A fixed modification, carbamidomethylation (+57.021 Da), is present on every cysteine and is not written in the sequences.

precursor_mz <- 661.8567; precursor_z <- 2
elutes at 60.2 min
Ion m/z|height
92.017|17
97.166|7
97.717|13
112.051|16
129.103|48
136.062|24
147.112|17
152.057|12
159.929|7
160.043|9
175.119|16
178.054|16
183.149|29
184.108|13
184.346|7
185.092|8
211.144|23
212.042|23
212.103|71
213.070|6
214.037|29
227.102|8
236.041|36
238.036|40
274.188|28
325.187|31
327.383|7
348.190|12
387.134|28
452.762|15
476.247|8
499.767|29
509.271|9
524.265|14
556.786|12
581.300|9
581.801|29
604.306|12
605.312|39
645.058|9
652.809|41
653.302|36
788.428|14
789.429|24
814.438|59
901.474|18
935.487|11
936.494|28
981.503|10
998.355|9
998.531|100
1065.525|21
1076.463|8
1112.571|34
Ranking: {"LPNPSPIQQSNK": "99%"}
Precursor mass error: -0.1 ppm; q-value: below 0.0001; Order not fixed by the main ion series: P6-I7, S10-N11
Fragment ions: y1 (147.112); y3 (348.190); y4 (476.247); y5 (604.306); y7 (814.438); y8 (901.474); y9 (998.531); y9(2+) (499.767); y10 (1112.571); y10(2+) (556.786); y11(2+) (605.312); b2 (211.144); b3 (325.187); b5 (509.271); y1-H2O (129.103); y9-NH3 (981.503); a2 (183.149)

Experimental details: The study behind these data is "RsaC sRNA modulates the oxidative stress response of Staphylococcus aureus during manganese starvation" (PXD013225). In terms of species, the sample is from Staphylococcus aureus. Conditions of this sample: material: cytoplasmic proteins; method: label-free nanoLC-MS/MS. The protease used was trypsin.